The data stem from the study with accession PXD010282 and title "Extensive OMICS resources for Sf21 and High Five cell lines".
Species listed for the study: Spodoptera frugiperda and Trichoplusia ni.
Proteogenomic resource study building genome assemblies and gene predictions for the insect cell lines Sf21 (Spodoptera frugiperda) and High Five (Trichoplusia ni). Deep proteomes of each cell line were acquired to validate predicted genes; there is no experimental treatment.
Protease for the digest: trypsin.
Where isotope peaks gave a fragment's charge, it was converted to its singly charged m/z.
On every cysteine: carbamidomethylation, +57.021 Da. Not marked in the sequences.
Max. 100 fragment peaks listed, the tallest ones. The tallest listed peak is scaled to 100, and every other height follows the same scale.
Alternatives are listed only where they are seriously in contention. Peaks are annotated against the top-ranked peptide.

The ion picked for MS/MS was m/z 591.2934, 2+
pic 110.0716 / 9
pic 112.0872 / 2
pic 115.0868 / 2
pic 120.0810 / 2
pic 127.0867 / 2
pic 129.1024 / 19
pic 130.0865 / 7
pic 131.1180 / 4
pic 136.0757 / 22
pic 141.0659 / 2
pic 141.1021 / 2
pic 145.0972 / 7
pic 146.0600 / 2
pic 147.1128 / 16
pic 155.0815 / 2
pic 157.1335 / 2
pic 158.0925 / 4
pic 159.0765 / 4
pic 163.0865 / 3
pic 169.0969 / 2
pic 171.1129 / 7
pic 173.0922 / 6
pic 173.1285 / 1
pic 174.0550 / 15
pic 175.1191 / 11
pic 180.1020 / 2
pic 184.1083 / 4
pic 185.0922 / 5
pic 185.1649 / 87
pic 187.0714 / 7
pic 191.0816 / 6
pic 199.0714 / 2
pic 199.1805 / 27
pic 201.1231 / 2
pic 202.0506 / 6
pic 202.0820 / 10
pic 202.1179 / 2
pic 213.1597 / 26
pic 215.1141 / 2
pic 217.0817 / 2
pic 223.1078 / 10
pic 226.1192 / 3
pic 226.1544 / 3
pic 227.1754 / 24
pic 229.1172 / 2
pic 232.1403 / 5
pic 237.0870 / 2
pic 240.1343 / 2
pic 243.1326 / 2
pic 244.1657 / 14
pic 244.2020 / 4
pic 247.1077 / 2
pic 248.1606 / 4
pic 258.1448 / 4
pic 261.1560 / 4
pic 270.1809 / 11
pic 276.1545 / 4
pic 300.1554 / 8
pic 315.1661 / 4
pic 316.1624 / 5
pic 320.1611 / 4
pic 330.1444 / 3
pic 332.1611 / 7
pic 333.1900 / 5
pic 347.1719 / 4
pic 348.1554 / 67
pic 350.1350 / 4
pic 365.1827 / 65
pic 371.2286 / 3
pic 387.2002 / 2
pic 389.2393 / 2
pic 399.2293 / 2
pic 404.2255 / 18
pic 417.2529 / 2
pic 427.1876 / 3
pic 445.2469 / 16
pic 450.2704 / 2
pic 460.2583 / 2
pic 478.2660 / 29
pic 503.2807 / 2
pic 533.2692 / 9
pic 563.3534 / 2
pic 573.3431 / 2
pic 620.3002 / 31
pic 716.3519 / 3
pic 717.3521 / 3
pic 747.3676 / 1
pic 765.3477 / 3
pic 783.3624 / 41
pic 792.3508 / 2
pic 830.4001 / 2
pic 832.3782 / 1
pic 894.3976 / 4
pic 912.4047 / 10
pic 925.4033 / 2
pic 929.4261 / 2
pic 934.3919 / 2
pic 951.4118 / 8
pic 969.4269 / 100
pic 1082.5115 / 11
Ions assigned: y1+ = 175.1191, y2+ = 232.1403, y3+ = 333.1900, y4+ = 404.2255, y5+ = 533.2692, y6+ = 620.3002, y7+ = 783.3624, y8+ = 912.4047, y9+ = 969.4269, y10+ = 1082.5115, b2+ = 213.1597, b3+ = 270.1809, y1-NH3+ = 158.0925, y2-NH3+ = 215.1141, y3-NH3+ = 316.1624, y4-NH3+ = 387.2002, y7-H2O+ = 765.3477, y8-H2O+ = 894.3976, y9-H2O+ = 951.4118, a2+ = 185.1649, internal-TG-H2O = 141.0659, internal-AT-CO = 145.0972, internal-AT-H2O = 155.0815, internal-TG = 159.0765, internal-LG = 171.1129, internal-AT = 173.0922, internal-GE = 187.0714, internal-SE-H2O = 199.0714, internal-SE = 217.0817, internal-LGE = 300.1554, internal-GEY = 350.1350, Imm-R-NH3 = 112.0872, Imm-Y = 136.0757
Best hit: VLGEYSEATGR, confident, 99%
Mods: none | Formula: C50H80N14O19 | Measured neutral mass: 1180.572 Da | Residues whose order the peaks leave open: none